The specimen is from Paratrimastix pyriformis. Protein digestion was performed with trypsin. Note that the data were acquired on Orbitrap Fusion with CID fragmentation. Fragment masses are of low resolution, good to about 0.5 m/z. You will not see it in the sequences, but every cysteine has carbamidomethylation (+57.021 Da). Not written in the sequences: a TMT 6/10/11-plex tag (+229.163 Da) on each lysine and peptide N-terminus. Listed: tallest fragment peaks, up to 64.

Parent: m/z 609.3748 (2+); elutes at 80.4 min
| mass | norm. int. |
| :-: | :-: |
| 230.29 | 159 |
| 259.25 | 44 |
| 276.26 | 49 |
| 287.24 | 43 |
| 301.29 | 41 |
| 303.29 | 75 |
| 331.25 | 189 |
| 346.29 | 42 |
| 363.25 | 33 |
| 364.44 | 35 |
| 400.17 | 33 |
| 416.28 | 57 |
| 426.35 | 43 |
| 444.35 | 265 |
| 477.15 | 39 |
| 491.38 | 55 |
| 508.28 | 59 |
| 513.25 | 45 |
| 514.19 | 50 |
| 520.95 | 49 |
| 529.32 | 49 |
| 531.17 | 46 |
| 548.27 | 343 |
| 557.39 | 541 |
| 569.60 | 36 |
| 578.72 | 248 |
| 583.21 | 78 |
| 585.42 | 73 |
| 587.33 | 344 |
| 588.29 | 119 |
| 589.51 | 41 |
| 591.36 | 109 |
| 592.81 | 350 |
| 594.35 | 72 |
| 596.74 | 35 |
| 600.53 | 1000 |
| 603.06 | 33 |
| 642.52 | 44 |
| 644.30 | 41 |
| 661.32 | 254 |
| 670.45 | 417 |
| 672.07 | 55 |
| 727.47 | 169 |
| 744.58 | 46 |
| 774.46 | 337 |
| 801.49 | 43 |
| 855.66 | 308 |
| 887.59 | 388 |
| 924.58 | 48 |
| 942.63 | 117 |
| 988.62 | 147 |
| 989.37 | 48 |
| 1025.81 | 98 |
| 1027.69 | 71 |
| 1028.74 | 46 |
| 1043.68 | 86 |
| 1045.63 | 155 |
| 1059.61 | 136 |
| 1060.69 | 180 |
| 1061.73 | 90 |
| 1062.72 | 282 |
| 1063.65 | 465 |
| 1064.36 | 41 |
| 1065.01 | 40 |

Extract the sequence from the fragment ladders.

The neutral mass of the precursor (m/z 609.3748, 2+) is 1216.735 Da.

y ladder (C-terminus first), start = water + proton (19.018):
y2 276.26: +257.24 = possibly A + W, or C(+57.02) + P, or E + Q, or R + T
y3 363.25: +86.99 = S
y4 491.38: +128.13 = Q
y5 548.27: +56.89 = G
y6 661.32: +113.05 = L/I
y7 774.46: +113.14 = L/I
y8 887.59: +113.13 = L/I
The gap from the last y ion to the whole peptide (MH+) is 330.15, which corresponds to T with the terminal +229.16

The b ions, taken from the N-terminus, build up from a proton (1.007):
b1 331.25: +330.24 = T with the terminal +229.16
b2 444.35: +113.10 = L/I
b3 557.39: +113.04 = L/I
b4 670.45: +113.06 = L/I
b5 727.47: +57.02 = G
b6 855.66: +128.19 = Q
b7 942.63: +86.97 = S
b8 1043.68: +101.05 = T
The gap from the last b ion to the whole peptide (MH+, less water) is 156.05, which corresponds to R

Answer: the peptide is TLLLGQSTR, with calculated mass 1216.734 Da. The masses do not tell L from I, so that choice is not read from the ladders.

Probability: 0.99
Assignments: 259.25 y2-NH3 | 276.26 y2 | 303.29 a1 | 331.25 b1 | 363.25 y3 | 416.28 a2 | 426.35 b2-H2O | 444.35 b2 | 491.38 y4 | 529.32 a3 | 531.17 y5-NH3 | 548.27 y5 | 557.39 b3 | 600.53 precursor-H2O²⁺ | 642.52 a4 | 644.30 y6-NH3 | 661.32 y6 | 670.45 b4 | 727.47 b5 | 774.46 y7 | 855.66 b6 | 887.59 y8 | 924.58 b7-H2O | 942.63 b7 | 1043.68 b8